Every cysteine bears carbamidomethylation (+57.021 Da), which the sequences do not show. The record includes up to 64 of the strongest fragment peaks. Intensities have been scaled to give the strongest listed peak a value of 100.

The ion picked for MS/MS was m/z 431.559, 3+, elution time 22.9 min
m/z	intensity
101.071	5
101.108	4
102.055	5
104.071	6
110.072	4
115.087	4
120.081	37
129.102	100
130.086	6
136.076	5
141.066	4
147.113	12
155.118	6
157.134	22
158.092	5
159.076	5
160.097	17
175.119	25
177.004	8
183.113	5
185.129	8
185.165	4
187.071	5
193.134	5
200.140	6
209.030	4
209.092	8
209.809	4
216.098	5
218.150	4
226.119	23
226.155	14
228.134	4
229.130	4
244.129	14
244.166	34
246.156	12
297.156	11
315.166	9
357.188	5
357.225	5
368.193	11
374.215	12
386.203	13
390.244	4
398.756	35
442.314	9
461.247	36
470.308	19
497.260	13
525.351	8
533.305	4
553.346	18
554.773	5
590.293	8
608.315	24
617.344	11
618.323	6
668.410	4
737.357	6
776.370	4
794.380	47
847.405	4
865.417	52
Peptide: LADKAGEFSQAR (very strong, 99%)
Molecular formula: C55H89N17O19
Calculated monoisotopic mass: 1291.6521 Da
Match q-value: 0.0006
Observed mass: 1291.655 Da
Peak annotations: 865.417 y8 | 794.380 y7 | 120.081 Imm-F | 461.247 y4 | 175.119 y1 | 608.315 y5 | 157.134 a2 | 244.129 internal DK | 497.260 y9^2 | 386.203 internal ADKA | 374.215 y3 | 246.156 y2 | 315.166 internal ADK | 185.129 b2 | 590.293 y11^2 | 737.357 y6 | 200.140 internal KA | 102.055 Imm-E | 159.076 internal AD-CO | 187.071 internal AD | 554.773 y10^2 | 357.188 y3-NH3 | 101.071 Imm-Q | 158.092 y1-NH3 | 216.098 internal SQ | 776.370 y7-H2O | 847.405 y8-H2O | 229.130 y2-NH3 | 101.108 Imm-K

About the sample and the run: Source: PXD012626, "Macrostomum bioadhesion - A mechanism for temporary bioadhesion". Material from Macrostomum lignano was analysed. Digestion was done with trypsin. Instrument used: Q Exactive. Fragmentation used: HCD.